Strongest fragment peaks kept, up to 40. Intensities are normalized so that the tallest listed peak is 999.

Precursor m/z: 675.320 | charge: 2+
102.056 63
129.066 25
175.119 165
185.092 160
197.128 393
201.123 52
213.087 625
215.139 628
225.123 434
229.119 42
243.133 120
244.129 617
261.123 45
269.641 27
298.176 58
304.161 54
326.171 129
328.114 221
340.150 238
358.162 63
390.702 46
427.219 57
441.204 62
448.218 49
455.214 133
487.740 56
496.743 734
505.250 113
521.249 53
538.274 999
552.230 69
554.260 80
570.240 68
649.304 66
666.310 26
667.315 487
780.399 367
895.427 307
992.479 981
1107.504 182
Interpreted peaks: 102.056 -> a1, 175.119 -> y1, 185.092 -> internal DP-CO, 201.123 -> internal LD-CO, 213.087 -> internal DP, 215.139 -> a2, 225.123 -> b2-H2O, 229.119 -> internal LD, 243.133 -> b2, 304.161 -> y2, 326.171 -> internal LDP, 328.114 -> internal DPD, 340.150 -> b3-H2O, 358.162 -> b3, 390.702 -> y6^2, 427.219 -> a4, 448.218 -> y7^2, 455.214 -> b4, 487.740 -> y8-H2O^2, 496.743 -> y8^2, 521.249 -> y4-NH3, 538.274 -> y4, 552.230 -> b5-H2O, 554.260 -> y9^2, 570.240 -> b5, 649.304 -> y5-H2O, 666.310 -> prec-H2O^2, 667.315 -> y5, 780.399 -> y6, 895.427 -> y7, 992.479 -> y8, 1107.504 -> y9
Possible sequences:
1. ELDPDIEPHER (firm, 99%)
PTMs: none | Matched intensity: 85% | Cleavages seen: 8 of 10 | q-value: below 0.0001 | Protein: Lipoprotein (MXAN_4747, Q1D364) | Species: Myxococcus xanthus | Measured neutral mass: 1348.625 Da | Residues the ladder does not order: E1-L2, P8-H9

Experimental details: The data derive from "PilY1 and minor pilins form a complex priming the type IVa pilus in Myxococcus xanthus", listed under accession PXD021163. Taxon: Myxococcus xanthus DK 1622. Proteolytic enzyme: trypsin. The mass spectrometer was Q Exactive.